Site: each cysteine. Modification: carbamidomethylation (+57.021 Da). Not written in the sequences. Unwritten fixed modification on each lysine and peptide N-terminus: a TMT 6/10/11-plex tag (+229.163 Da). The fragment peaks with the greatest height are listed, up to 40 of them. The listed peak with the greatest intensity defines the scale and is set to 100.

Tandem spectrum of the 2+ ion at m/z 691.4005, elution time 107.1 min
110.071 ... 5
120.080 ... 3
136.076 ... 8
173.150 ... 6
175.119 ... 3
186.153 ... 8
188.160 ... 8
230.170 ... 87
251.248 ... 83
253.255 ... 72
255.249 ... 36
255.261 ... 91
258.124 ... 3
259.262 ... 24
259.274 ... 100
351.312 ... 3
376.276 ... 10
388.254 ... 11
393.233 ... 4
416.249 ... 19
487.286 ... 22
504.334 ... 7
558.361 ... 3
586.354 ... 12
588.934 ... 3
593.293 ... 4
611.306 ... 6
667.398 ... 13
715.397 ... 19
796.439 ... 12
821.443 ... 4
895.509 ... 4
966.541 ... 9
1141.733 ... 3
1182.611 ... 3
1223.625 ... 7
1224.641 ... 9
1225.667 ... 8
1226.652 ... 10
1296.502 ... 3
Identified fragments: 136.076 (immonium Y), 230.170 (cleaved tag), 376.276 (y1), 388.254 (a1), 416.249 (b1), 487.286 (b2), 504.334 (y2), 558.361 (a3), 586.354 (b3), 667.398 (y3), 715.397 (b4), 796.439 (y4), 895.509 (y5), 966.541 (y6)
What it could be: {"WAVEYQK": 0.99}
Mass error: +4.1 ppm
Cleavages seen: 6 of 6
Protein: Adenylyl cyclase-associated protein (MGAL_10B040903, A0A8B6D2D4)
Precursor neutral mass: 1380.786 Da

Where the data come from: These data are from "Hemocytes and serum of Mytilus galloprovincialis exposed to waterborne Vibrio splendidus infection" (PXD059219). Species of origin: Mytilus galloprovincialis. Sample conditions: run type: fraction series; material: hemocytes; tmt mix: 5 control and 5 Vibrio splendidus infected pools; fraction: high pH fraction 6. Protein cleavage by trypsin. Tandem mass spectra were obtained on LTQ Orbitrap Elite.